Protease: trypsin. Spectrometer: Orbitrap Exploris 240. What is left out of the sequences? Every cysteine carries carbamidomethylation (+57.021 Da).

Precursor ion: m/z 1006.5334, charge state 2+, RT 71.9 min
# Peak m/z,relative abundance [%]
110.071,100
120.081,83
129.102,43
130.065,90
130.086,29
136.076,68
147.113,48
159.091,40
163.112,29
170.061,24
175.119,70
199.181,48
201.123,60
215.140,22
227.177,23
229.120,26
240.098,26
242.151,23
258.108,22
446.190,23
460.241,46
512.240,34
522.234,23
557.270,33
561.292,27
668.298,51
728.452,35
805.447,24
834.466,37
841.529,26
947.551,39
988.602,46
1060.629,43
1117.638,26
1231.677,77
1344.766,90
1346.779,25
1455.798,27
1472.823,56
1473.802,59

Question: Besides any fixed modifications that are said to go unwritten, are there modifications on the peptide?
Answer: No.

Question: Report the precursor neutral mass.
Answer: That works out to 2011.052 Da: (m/z − 1.00728) × 2.

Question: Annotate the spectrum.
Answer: 110.071 imm(H), 1344.766 y(11)+, 120.081 imm(F), 1231.677 y(10)+, 175.119 y(1)+, 201.123 a(2)+, 1472.823 y(12)+, 668.298 b(6)+, 199.181 internal LL-CO, 988.602 y(8)+, 728.452 y(6)+, 1455.798 y(12)-NH3+, 229.120 b(2)+, 841.529 y(7)+, 1117.638 y(9)+, 805.447 y(13)++, 227.177 internal LL, 242.151 internal QL, 522.234 b(5)-H2O+

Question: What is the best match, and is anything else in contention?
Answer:
#1 DLSSHQLNEFLAQLLQR	confident, 99%

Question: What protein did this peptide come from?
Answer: Leukotriene A(4) hydrolase (LTA4H, G1SP54), residues 494 to 510.

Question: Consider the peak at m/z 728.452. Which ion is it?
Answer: The peak at m/z 728.452 comes from y(6)+, that is, the last 6 residues (AQLLQR), charge 1+.